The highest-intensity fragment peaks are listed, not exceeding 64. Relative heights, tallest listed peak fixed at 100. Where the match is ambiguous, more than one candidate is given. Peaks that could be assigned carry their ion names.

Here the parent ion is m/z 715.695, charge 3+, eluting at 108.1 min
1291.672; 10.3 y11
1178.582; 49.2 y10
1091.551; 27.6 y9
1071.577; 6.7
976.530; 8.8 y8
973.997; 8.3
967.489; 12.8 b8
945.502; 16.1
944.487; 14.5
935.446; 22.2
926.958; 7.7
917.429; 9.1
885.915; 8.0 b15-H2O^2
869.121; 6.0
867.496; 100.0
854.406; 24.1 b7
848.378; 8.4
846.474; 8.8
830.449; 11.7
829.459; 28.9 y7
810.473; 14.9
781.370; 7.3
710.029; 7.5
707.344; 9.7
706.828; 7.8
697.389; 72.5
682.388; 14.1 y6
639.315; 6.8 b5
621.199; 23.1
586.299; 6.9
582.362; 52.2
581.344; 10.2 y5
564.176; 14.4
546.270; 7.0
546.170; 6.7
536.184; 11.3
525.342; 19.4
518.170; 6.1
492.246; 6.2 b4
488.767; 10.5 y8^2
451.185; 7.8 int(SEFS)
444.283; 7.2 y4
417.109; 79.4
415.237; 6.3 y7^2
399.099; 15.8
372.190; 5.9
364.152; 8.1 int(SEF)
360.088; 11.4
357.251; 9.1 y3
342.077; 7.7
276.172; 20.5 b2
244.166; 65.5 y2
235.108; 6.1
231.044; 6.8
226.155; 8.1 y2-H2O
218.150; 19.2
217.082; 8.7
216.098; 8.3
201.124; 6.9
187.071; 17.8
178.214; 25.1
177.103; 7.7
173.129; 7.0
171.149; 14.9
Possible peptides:
1. FKSEFSQLSN(+0.98)FFTHSLPK: 0.99
PTMs: deamidation on N10
Formula: C101H145N23O29
Monoisotopic mass: 2144.0579 Da
Backbone bonds with an ion: 13 of 17
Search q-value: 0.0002
Protein match: Histidine-rich glycoprotein (HRG, F6ZZL9)
Protein positions: 508-525

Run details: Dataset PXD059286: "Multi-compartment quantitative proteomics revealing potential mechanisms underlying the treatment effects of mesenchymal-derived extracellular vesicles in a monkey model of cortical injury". Organism(s): Macaca mulatta. Conditions of this sample: material: depleted plasma; health: cortical injury of primary motor cortex; time: 14 days after injury (before second infusion). The protein sample was treated with trypsin for digestion. Acquired on Orbitrap Fusion Lumos with HCD.